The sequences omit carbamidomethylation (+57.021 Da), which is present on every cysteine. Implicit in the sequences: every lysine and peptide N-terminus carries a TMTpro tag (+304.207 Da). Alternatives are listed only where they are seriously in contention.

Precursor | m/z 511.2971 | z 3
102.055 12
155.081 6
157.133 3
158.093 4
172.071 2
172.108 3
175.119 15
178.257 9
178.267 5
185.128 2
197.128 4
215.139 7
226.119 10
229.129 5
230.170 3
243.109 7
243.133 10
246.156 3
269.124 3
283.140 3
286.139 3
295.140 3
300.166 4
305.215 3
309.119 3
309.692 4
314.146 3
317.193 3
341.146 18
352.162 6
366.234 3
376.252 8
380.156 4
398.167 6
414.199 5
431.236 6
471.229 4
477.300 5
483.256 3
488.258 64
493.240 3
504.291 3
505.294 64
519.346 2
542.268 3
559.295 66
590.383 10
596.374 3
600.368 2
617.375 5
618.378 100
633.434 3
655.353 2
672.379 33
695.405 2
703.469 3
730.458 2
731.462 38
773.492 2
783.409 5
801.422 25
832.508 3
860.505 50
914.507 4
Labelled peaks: {"102.055": "imm(E)", "157.133": "int LA-CO", "158.093": "y1-NH3", "172.071": "int GN", "175.119": "y1", "185.128": "int LA", "215.139": "int EI-CO", "229.129": "y2-NH3", "243.109": "int AGN", "243.133": "int EI", "246.156": "y2", "300.166": "y3-NH3", "305.215": "tag ion", "314.146": "int AGNA", "317.193": "y3", "376.252": "b1", "431.236": "y4", "471.229": "y5-NH3", "477.300": "a2", "488.258": "y5", "505.294": "b2", "542.268": "y6-NH3", "559.295": "y6", "590.383": "a3", "600.368": "b3-H2O", "618.378": "b3", "655.353": "y7-NH3", "672.379": "y7", "703.469": "a4", "731.462": "b4", "783.409": "y8-H2O", "801.422": "y8", "832.508": "a5", "860.505": "b5", "914.507": "y9"}
Peptide call: AEILELAGNAAR [near certain]
Modified residues: only the fixed ones
Chemical formula: C60[13C]7H115N17[15N]2O21
Monoisotopic mass: 1530.8690 Da
Precursor error: +0.3 ppm
Intensity explained: 82%
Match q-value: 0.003
Measured neutral mass: 1530.869 Da
Termini: one end was not made by the enzyme
Order not fixed by the main ion series: none

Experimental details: Species of origin: Mus musculus. Recorded for this sample: material: heart. The protease used was trypsin. Run on Orbitrap Fusion Lumos, fragmented with HCD.